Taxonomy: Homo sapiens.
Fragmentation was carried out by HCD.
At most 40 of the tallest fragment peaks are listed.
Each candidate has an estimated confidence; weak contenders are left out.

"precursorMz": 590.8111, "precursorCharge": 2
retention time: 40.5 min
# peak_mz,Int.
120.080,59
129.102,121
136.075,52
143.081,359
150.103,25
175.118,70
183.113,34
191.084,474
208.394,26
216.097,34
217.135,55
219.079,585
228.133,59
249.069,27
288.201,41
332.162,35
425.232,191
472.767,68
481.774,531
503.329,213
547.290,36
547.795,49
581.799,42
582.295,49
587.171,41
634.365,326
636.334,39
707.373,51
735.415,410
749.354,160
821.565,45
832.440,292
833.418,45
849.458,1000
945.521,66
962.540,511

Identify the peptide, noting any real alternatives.
SMINTMSKIR
Confidence: 0.99

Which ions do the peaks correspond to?
175.118 y1 +R | 288.201 y2 +I | 503.329 y4 +SK | 634.365 y5 +M | 735.415 y6 +T | 849.458 y7 +N | 425.232 y7++ | 962.540 y8 +I | 481.774 y8++ | 547.290 y9++ +M | 219.079 b2 +SM | 332.162 b3 +I | 945.521 y8-NH3 | 472.767 y8-H2O++ | 191.084 a2 | 581.799 parent-H2O++ | 582.295 parent-NH3++ | 216.097 internal NT | 228.133 internal IN | 547.795 y9++ iso1

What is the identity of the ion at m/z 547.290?
The peak at m/z 547.290 belongs to y9++, i.e. the last 9 residues (MINTMSKIR), charge 2+.

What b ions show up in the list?
b2 and b3.

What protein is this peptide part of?
Endophilin-A1 (SH3GL2, Q99962), residues 69 to 78.